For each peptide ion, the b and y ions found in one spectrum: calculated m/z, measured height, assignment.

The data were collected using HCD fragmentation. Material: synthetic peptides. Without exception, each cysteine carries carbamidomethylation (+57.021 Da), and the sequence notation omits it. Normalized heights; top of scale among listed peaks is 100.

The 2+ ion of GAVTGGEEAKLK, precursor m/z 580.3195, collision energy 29
129.066 6 (b2); 147.113 12 (y1)
228.134 29 (b3); 329.182 22 (b4)
386.203 3 (b5); 388.292 3 (y3)
416.232 8 (y8²⁺); 459.329 6 (y4)
466.756 65 (y9²⁺); 516.290 42 (y10²⁺)
551.809 8 (y11²⁺); 588.372 5 (y5)
717.414 4 (y6); 772.347 3 (b9)
774.436 22 (y7); 831.457 73 (y8)
932.505 100 (y9); 1031.573 7 (y10)

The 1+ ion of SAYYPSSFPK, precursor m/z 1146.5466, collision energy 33
147.113 4 (y1); 159.076 3 (b2)
244.166 44 (y2); 322.140 55 (b3)
391.234 15 (y3); 478.266 13 (y4)
485.203 16 (b4); 565.298 3 (y5)
582.256 9 (b5); 662.351 100 (y6)
669.288 2 (b6); 756.320 4 (b7)
825.414 17 (y7); 903.388 9 (b8)
988.477 5 (y8)

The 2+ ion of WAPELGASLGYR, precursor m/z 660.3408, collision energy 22
258.124 9 (b2); 395.204 1 (y3)
531.783 100 (y10²⁺); 567.301 3 (y11²⁺)
595.320 2 (y5); 597.303 3 (b5)
666.357 1 (y6); 723.378 8 (y7)
836.462 4 (y8); 965.505 1 (y9)
1062.558 18 (y10)